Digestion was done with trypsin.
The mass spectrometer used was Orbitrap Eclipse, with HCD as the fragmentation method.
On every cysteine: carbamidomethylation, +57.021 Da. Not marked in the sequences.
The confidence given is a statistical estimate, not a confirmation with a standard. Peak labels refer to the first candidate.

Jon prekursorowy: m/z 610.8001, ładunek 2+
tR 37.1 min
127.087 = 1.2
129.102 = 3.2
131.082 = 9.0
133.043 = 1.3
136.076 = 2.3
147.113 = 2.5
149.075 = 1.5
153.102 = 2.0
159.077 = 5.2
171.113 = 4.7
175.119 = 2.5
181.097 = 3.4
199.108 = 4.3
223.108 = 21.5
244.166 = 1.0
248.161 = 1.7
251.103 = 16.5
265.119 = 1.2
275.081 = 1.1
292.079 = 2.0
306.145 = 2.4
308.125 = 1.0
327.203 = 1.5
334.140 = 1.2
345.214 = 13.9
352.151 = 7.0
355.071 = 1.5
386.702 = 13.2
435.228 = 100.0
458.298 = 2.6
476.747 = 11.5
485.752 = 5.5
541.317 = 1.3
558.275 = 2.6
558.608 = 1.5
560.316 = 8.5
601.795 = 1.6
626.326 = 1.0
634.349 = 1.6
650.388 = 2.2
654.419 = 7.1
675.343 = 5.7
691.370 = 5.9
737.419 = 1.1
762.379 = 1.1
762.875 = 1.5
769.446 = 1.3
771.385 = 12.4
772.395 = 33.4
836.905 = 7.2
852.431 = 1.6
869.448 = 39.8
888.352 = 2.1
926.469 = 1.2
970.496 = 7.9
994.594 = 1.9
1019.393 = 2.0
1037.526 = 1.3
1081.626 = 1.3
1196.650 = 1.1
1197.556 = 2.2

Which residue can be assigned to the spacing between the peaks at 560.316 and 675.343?
The interval measures 115.027 and matches aspartate (D), residue mass 115.027.

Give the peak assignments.
y1 175.119 | y5 560.316 | y6 675.343 | y7 772.395 | y7^2 386.702 | y8 869.448 | y8^2 435.228 | y9 970.496 | y9^2 485.752 | b2 251.103 | b3 352.151 | y9-18^2 476.747 | y10-18^2 558.275 | b3-18 334.140 | a2 223.108 | parent-18^2 601.795 | internal-GL 171.113 | internal-TP-18 181.097 | internal-TP 199.108 | internal-YT 265.119 | immonium Y 136.076

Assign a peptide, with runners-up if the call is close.
SYTPPDGLQSR [0.99]